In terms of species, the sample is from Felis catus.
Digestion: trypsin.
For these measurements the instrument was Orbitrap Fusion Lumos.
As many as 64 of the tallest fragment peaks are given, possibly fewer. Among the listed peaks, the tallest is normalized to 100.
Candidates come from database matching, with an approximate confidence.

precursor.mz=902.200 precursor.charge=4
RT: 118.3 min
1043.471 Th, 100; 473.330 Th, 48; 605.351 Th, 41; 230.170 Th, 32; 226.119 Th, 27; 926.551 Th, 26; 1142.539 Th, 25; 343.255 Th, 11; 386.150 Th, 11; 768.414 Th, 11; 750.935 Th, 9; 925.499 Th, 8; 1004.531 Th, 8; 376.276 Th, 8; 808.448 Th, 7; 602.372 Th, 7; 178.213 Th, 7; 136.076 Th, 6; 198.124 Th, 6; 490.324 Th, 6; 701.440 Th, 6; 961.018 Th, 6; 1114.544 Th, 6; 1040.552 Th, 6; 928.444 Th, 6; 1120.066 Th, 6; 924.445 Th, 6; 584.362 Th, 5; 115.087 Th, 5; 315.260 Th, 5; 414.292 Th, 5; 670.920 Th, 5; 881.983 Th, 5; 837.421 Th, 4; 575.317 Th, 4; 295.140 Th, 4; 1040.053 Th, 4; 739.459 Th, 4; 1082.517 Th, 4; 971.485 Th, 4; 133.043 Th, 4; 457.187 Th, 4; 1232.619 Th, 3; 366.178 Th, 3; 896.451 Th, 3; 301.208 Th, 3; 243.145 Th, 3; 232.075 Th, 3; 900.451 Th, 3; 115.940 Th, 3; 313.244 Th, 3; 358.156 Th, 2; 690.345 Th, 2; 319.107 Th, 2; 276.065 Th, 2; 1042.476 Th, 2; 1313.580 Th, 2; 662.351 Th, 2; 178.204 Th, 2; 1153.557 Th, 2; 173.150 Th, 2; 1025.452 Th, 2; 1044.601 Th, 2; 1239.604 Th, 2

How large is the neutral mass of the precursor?
Multiplying (m/z − 1.00728) by 4 gives a neutral mass of 3604.771 Da.

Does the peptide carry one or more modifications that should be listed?
Yes, the following: a TMT 6/10/11-plex tag on the N-terminus, carbamidomethylation on C5, carbamidomethylation on C10, carbamidomethylation on C17, a TMT 6/10/11-plex tag on K19 and a TMT 6/10/11-plex tag on K25.

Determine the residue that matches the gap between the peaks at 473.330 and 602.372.
Between the peaks lies a gap of 129.042, matching glutamate (E), for which the residue mass is 129.043.

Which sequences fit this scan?
#1 [TMT6plex]-LFDYC[Carbamidomethyl]DVPQC[Carbamidomethyl]ASASFDC[Carbamidomethyl]GK[TMT6plex]PQVEPK[TMT6plex] (0.99)

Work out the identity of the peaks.
376.276 -> y1; 473.330 -> y2; 602.372 -> y3; 701.440 -> y4; 926.551 -> y6; 670.920 -> y8^2; 750.935 -> y9^2; 808.448 -> y10^2; 881.983 -> y11^2; 925.499 -> y12^2; 961.018 -> y13^2; 1004.531 -> y14^2; 1040.053 -> y15^2; 1120.066 -> y16^2; 1232.619 -> y18^2; 343.255 -> b1; 490.324 -> b2; 605.351 -> b3; 768.414 -> b4; 928.444 -> b5; 1043.471 -> b6; 1142.539 -> b7; 1239.604 -> b8; 584.362 -> y3-H2O; 1025.452 -> b6-H2O; 315.260 -> a1; 900.451 -> a5; 1114.544 -> a7; 198.124 -> PQ-CO internal; 226.119 -> PQ internal; 232.075 -> C[Carbamidomethyl]A internal; 276.065 -> C[Carbamidomethyl]D internal; 319.107 -> C[Carbamidomethyl]AS internal; 386.150 -> PQC[Carbamidomethyl] internal; 457.187 -> PQC[Carbamidomethyl]A internal; 575.317 -> C[Carbamidomethyl]GK[TMT6plex] internal; 690.345 -> DC[Carbamidomethyl]GK[TMT6plex] internal; 133.043 -> imm(C(cam)); 136.076 -> imm(Y); 230.170 -> intact tag; 1040.552 -> y15^2 13C

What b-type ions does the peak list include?
b1, b2, b3, b4, b5, b6, b7 and b8.

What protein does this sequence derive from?
Plasminogen (PLG, A0ABI7ZLQ3), residues 553 to 577.